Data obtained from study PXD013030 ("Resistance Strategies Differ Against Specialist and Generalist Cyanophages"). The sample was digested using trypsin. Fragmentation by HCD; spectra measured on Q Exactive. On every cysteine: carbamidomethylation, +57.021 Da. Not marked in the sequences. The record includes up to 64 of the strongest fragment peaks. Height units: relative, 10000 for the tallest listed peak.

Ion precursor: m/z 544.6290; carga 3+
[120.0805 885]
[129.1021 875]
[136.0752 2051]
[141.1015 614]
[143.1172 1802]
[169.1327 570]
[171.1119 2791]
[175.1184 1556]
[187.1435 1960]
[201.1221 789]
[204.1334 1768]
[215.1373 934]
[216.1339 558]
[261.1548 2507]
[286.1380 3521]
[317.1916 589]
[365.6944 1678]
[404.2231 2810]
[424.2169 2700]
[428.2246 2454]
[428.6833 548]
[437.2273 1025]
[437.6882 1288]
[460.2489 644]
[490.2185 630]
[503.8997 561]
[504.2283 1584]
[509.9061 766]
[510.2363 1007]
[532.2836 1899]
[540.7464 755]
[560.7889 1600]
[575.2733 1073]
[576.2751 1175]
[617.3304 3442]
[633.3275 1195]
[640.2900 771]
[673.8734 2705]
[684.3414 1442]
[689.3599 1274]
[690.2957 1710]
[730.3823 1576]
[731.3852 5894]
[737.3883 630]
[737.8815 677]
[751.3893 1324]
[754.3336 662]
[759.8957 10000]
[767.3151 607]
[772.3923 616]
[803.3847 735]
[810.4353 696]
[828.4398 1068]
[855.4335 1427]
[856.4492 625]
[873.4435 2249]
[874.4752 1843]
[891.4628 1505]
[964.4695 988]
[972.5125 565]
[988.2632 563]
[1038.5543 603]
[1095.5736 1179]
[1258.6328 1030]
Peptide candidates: no peptide assigned